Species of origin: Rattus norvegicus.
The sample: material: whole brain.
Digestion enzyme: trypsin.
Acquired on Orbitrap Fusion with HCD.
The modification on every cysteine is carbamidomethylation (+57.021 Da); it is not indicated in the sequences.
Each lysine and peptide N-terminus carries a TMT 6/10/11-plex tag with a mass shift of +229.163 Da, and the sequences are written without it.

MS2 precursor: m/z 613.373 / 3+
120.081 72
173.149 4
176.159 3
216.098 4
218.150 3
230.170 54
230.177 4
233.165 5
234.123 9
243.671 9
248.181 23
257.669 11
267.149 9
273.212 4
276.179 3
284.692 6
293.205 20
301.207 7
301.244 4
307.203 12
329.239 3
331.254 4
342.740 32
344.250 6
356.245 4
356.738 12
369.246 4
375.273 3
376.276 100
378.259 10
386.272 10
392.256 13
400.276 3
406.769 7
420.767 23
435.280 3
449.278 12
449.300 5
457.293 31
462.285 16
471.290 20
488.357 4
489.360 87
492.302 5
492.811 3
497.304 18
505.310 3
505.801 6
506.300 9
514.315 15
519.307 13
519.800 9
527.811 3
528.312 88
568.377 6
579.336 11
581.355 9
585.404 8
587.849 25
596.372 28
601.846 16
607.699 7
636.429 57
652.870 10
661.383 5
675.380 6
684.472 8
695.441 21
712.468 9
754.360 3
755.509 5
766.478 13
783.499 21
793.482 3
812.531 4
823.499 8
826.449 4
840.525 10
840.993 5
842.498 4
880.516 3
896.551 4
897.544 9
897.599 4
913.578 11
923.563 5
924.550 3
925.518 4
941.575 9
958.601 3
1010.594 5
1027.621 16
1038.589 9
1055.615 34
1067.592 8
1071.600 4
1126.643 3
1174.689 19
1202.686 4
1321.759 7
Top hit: RQVVAGTNFFIK
Confidence in the match: confident, 99%
Modifications: only the fixed ones
Elemental formula: C80[13C]8H142N20[15N]2O20
Calculated monoisotopic mass: 1837.0980 Da
Matched intensity: 70%
Cleavages seen: 11 of 11
Species: Rattus norvegicus
Precursor neutral mass: 1837.097 Da
Ions assigned: 120.081 (Imm-F), 216.098 (int TN), 230.170 (cleaved tag), 257.669 (b2(2+)), 307.203 (b3(2+)), 356.738 (b4(2+)), 376.276 (y1), 386.272 (b1), 392.256 (b5(2+)), 420.767 (b6(2+)), 449.278 (y5(2+)), 462.285 (b7-H2O(2+)), 471.290 (b7(2+)), 489.360 (y2), 497.304 (b2-NH3), 519.307 (b8-H2O(2+)), 519.800 (b8-NH3(2+)), 528.312 (b8(2+)), 585.404 (a3), 596.372 (b3-NH3), 601.846 (b9(2+)), 607.699 (parent-NH3(3+)), 636.429 (y3), 675.380 (b10(2+)), 684.472 (a4), 695.441 (b4-NH3), 712.468 (b4), 755.509 (a5), 766.478 (b5-NH3), 783.499 (b5), 812.531 (a6), 823.499 (b6-NH3), 840.525 (b6), 880.516 (y5-NH3), 897.544 (y5), 913.578 (a7), 923.563 (b7-H2O), 924.550 (b7-NH3), 941.575 (b7), 1027.621 (a8), 1038.589 (b8-NH3), 1055.615 (b8), 1126.643 (y8), 1174.689 (a9), 1202.686 (b9)